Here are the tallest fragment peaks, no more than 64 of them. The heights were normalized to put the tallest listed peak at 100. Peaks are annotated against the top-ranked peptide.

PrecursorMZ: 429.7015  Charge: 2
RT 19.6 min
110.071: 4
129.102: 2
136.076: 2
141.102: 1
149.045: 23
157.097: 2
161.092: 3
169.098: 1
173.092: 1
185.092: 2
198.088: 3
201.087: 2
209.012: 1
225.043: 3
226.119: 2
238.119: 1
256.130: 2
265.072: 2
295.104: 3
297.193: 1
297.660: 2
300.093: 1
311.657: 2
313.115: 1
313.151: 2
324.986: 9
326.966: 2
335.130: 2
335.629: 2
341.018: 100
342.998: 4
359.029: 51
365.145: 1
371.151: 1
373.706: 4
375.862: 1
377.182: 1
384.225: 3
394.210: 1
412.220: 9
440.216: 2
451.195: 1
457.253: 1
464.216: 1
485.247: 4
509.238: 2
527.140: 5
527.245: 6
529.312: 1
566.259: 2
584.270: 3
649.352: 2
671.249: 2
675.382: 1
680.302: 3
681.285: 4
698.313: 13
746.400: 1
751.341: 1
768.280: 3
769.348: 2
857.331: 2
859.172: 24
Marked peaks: 157.097 = a_2, 161.092 = y_2, 185.092 = b_2, 238.119 = b_3-H2O, 256.130 = b_3, 313.151 = b_4, 384.225 = a_5, 394.210 = b_5-H2O, 412.220 = b_5, 509.238 = b_6-H2O, 527.245 = b_6, 566.259 = b_7-H2O, 584.270 = b_7, 680.302 = b_8-H2O, 681.285 = b_8-NH3, 698.313 = b_8, 751.341 = b_9-H2O, 769.348 = b_9
Best match: SPAGVDGNAA
Match probability: 0.99
Modified residues: none
Precursor mass error: +0.6 ppm
Matched intensity: 17%
Cleavages seen: 8 of 9
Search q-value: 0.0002
Species: Homo sapiens
Measured neutral mass: 857.388 Da

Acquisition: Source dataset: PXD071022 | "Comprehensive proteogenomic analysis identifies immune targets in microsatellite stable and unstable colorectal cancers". The origin of the sample is Homo sapiens. No protease step here; the peptides were measured undigested. Recorded on Orbitrap Ascend.